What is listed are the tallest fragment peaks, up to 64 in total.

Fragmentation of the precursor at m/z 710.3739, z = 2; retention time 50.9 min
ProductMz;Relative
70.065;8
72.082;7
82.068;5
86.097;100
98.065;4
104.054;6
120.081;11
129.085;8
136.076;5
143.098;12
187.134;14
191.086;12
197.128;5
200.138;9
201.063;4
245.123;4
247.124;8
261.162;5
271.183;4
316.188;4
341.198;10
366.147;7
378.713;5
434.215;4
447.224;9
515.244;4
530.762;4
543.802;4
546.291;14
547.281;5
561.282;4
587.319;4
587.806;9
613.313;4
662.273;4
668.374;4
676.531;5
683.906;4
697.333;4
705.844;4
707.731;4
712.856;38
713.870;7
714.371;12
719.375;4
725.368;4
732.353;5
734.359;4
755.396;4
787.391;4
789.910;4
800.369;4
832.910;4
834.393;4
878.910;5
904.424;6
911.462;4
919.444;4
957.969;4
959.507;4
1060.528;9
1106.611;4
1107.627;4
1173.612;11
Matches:
  LFDAVGETLNLID (0.90)
Mods: none | Monoisotopic mass: 1418.7293 Da | Mass error: +2.8 ppm | Intensity explained: 36% | Protein match: Omega-amino acid--pyruvate aminotransferase (PP_0596, Q88Q98) | Taxon: Pseudomonas putida | Observed mass: 1418.733 Da | Stretches of unproven order: L1-F2, D3-A4, G6-E7, T8-N10, I12-D13
Peak annotations: 86.10: immonium L/I; 546.29: b5; 1173.61: b11; 120.08: immonium F; 1060.53: b10; 447.22: b4; 247.12: y2; 72.08: immonium V; 732.35: b7; 261.16: b2

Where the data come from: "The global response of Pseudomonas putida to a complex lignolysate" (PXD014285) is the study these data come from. Sample from Pseudomonas putida KT2440. Recorded for this sample: strain: KT2440; material: cell pellet; time: 10 hours. Protein cleavage by trypsin. The spectra were recorded on 6550 iFunnel Q-TOF LC/MS.